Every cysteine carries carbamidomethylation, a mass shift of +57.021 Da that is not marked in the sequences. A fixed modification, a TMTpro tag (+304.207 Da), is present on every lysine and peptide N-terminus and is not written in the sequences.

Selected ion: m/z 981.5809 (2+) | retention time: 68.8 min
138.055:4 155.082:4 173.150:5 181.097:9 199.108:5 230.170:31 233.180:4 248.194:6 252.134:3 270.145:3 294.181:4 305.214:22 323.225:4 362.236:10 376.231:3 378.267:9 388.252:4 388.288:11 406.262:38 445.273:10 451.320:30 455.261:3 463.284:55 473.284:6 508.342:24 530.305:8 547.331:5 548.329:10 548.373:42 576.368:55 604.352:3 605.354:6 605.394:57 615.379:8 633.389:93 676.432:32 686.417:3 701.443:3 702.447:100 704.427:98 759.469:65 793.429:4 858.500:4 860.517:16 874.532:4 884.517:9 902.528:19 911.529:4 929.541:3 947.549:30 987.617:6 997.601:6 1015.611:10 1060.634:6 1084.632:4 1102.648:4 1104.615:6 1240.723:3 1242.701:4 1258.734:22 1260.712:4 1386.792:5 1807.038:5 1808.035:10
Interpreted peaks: 451.320 (y1) | 508.342 (y2) | 605.394 (y3) | 702.447 (y4) | 759.469 (y5) | 860.517 (y6) | 947.549 (y7) | 1060.634 (y8) | 1258.734 (y10) | 1386.792 (y12) | 406.262 (b1) | 463.284 (b2) | 576.368 (b3) | 633.389 (b4) | 704.427 (b5) | 902.528 (b7) | 1015.611 (b8) | 1102.648 (b9) | 1260.712 (b11) | 929.541 (y7-18) | 1240.723 (y10-18) | 445.273 (b2-18) | 615.379 (b4-18) | 686.417 (b5-18) | 884.517 (b7-18) | 997.601 (b8-18) | 1084.632 (b9-18) | 1242.701 (b11-18) | 378.267 (a1) | 548.373 (a3) | 676.432 (a5) | 874.532 (a7) | 987.617 (a8) | 155.082 (int(GP)) | 181.097 (int(PT-18)) | 199.108 (int(PT)) | 252.134 (int(GPP)) | 270.145 (int(APT)) | 305.214 (cleaved tag)
Best match: TGIGAPTISTGPPGK [99%]
PTMs: only the fixed ones | Calculated monoisotopic mass: 1961.1443 Da | Bonds covered: 13 of 14 | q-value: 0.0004 | Protein's organism: Mus musculus | Observed mass: 1961.147 Da | Order taken from the database: P6-T7

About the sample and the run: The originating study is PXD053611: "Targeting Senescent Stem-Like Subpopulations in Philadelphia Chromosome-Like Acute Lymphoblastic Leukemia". Sample origin: Mus musculus. Protease for the digest: trypsin. Instrument and fragmentation method: Q Exactive HF, HCD.